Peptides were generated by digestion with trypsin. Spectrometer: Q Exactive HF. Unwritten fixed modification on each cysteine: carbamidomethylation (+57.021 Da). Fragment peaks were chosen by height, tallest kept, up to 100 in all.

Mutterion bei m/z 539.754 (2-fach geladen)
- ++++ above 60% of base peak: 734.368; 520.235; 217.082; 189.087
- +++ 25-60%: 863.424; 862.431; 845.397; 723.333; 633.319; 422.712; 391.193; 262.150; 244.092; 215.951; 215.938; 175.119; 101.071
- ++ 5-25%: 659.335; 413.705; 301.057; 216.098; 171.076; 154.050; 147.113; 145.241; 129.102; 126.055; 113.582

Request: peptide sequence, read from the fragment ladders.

Given a precursor m/z of 539.754 and a charge of 2+, the neutral mass equals 1077.493 Da.

With water plus a proton (19.018) as the starting point, the y ladder from the C-terminus reads:
y1 175.119: +156.101 = R
y2 262.150: +87.031 = S
y3 391.193: +129.043 = E
y4 520.235: +129.042 = E
y5 633.319: +113.084 = L/I
y6 734.368: +101.049 = T
y7 862.431: +128.063 = Q
Delta (MH+ - last y): 216.07 = a gap that fits D + T, or E + S (order open)

The steps fix <216.07>QTLEESR, where a mass stands for residues that they leave open. Leu and Ile weigh the same, so both are written L.

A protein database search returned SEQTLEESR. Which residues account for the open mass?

216.07: SE, 216.075 by calculation
Peptide mass: 1077.494 Da (calculated).

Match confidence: 99%
Assignments: y1 at 175.119, y2 at 262.150, y3 at 391.193, y4 at 520.235, y5 at 633.319, y6 at 734.368, y7 at 862.431, b2 at 217.082, y7-NH3 at 845.397, y7-H2O(2+) at 422.712, a2 at 189.087, imm(Q) at 101.071